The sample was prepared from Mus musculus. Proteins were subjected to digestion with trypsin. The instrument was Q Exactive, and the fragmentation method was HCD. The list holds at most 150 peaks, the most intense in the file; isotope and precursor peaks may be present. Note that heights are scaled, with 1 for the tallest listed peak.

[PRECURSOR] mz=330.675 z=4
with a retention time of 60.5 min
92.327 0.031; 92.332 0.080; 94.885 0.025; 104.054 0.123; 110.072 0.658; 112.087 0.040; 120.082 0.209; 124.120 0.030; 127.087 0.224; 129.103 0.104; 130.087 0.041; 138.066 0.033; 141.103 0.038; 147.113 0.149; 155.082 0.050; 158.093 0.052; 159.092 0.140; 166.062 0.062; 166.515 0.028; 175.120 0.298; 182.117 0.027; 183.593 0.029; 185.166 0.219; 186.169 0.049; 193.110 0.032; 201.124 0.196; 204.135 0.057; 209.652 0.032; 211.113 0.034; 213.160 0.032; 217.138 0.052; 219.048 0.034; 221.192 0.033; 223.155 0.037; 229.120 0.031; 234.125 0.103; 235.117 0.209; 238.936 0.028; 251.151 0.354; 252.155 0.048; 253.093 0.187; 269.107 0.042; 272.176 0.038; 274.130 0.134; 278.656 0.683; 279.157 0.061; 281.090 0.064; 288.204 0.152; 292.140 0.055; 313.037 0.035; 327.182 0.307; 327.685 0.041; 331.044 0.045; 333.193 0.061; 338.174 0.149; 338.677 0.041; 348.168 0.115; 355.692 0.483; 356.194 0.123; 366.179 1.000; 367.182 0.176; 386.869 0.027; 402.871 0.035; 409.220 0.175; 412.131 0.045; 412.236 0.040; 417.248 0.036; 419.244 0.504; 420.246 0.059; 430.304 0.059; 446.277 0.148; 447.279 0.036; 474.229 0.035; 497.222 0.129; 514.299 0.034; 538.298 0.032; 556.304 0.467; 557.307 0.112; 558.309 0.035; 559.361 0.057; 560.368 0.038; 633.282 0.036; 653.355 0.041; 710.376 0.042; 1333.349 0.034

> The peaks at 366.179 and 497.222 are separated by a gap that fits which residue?
Gap 131.043: methionine (M), residue mass 131.040.

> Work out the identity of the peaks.
175.120  y(1)
288.204  y(2)
419.244  y(3)
556.304  y(4)
278.656  y(4)²⁺
653.355  y(5)
327.182  y(5)²⁺
710.376  y(6)
355.692  y(6)²⁺
412.236  y(7)²⁺
402.871  y(10)³⁺
251.151  b(2)
366.179  b(3)
183.593  b(3)²⁺
497.222  b(4)
158.093  y(1)-NH3
348.168  b(3)-H2O
223.155  a(2)
127.087  int. GP-CO
155.082  int. GP
253.093  int. HD
269.107  int. HM
292.140  int. GPH
104.054  imm(M)
110.072  imm(H)
112.087  imm(R-NH3)
252.155  b(2) iso1
279.157  y(4)²⁺ iso1
327.685  y(5)²⁺ iso1
356.194  y(6)²⁺ iso1
367.182  b(3) iso1
420.246  y(3) iso1
557.307  y(4) iso1
558.309  y(4) iso2

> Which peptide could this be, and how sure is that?
LHDMLGPHMLR 99%

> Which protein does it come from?
Chromodomain-helicase-DNA-binding protein 4 (Chd4, Q6PDQ2), residues 939 to 949.